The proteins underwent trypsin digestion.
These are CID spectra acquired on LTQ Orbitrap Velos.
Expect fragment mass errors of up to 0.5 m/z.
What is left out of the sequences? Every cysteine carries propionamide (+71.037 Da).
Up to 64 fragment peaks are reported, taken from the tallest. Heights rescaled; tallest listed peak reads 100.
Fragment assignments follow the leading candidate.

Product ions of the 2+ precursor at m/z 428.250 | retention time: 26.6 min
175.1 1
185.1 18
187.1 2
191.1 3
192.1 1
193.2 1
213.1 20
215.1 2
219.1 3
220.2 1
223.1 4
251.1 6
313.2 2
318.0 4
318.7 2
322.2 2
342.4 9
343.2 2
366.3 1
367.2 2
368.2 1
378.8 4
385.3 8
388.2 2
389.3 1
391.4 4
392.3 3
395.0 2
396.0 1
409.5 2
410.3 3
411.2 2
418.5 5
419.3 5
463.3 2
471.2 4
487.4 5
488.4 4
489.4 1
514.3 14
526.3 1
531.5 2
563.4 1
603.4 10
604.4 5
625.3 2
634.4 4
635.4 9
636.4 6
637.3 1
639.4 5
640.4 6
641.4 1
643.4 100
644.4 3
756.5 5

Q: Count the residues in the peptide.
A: It contains 7 residues.

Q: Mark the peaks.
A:
385.3  y3 +PLR
514.3  y4 +E
643.4  y5 +E
756.5  y6 +L
378.8  y6++
213.1  b2 +VL
471.2  b4 +EE
185.1  a2
419.3  prec-H2O++
644.4  y5 isotope

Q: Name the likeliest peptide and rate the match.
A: VLEEPLR
Estimated confidence: 98%

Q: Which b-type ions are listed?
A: b2 and b4.